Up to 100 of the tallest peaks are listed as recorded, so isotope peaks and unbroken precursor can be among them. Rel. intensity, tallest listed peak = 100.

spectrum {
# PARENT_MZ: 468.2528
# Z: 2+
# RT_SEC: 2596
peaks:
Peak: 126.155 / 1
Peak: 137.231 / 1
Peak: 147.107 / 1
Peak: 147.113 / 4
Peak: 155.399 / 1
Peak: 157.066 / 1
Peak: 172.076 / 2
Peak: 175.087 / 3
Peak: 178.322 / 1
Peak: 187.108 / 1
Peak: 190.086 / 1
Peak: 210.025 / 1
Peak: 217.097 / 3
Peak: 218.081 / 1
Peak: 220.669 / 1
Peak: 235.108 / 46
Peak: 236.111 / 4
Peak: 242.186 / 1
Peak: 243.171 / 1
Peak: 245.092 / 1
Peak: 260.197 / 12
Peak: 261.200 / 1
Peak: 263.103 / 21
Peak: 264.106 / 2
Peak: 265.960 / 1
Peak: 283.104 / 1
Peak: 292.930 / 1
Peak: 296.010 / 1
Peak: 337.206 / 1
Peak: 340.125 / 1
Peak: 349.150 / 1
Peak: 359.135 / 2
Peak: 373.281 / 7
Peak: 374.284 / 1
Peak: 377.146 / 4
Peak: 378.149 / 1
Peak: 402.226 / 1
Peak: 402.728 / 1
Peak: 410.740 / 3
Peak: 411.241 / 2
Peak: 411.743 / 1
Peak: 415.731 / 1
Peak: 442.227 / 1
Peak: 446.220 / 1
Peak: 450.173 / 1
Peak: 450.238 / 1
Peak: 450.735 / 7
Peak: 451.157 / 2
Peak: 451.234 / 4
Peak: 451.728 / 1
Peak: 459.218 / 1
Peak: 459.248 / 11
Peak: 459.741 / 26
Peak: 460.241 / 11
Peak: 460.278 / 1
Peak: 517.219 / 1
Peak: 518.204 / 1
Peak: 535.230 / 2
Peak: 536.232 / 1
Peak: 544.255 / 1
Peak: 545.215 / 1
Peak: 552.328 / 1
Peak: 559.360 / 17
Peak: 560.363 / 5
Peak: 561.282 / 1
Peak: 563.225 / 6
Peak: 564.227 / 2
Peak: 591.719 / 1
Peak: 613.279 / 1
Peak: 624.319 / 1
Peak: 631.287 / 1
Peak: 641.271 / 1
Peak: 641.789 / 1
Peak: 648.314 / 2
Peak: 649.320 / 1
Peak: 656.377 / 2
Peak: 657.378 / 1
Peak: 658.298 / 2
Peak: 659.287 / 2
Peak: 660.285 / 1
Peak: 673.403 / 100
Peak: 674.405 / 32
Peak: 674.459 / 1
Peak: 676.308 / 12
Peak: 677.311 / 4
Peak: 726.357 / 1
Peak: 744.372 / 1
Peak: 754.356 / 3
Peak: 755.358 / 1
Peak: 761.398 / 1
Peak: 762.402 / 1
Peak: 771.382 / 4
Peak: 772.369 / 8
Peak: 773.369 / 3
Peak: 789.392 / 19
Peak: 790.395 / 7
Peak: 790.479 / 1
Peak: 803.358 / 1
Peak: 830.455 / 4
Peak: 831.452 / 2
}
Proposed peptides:
- DFNWILK, probability 99%
Modifications: none; Elemental formula: C46H66N10O11; Calculated monoisotopic mass: 934.4913 Da; Share of listed intensity explained: 90%; Bond coverage: 6 of 6; Species: Staphylococcus aureus
Peak labels: y1 at 147.11, y2 at 260.20, y3 at 373.28, y4 at 559.36, y5 at 673.40, y5++ at 337.21, y6++ at 410.74, b2 at 263.10, b3 at 377.15, b4 at 563.23, b5 at 676.31, b6 at 789.39, y2-H2O at 242.19, y2-NH3 at 243.17, y5-NH3 at 656.38, y6-NH3++ at 402.23, b2-H2O at 245.09, b3-H2O at 359.14, b4-H2O at 545.22, b5-H2O at 658.30, b5-NH3 at 659.29, b6-H2O at 771.38, b6-NH3 at 772.37, a2 at 235.11, a3 at 349.15, a4 at 535.23, a5 at 648.31, a6 at 761.40, precursor-H2O++ at 459.25, precursor-NH3++ at 459.74, internal-FNWI at 561.28, a2 13C at 236.11, y2 13C at 261.20, b2 13C at 264.11, y3 13C at 374.28, b3 13C at 378.15, y6-NH3++ 13C at 402.73, y6++ 13C at 411.24, y6++ 13C2 at 411.74, precursor-NH3++ 13C at 460.24, a4 13C at 536.23, y4 13C at 560.36, b4 13C at 564.23, a5 13C at 649.32, y5-NH3 13C at 657.38, b5-NH3 13C at 660.29, y5 13C at 674.41, b5 13C at 677.31, a6 13C at 762.40, b6-NH3 13C at 773.37, b6 13C at 790.40

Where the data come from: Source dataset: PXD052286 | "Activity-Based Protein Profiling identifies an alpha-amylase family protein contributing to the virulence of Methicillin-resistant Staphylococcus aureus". Sample from Staphylococcus aureus. Recorded for this sample: strain: USA300 JE2; material: cells; medium: tryptic soy agar with 100 mM MgCl2; time: 24 h growth; extract: streptavidin enrichment of probe-labelled proteins. Digestion: trypsin. Recorded with CID fragmentation (instrument: LTQ Orbitrap).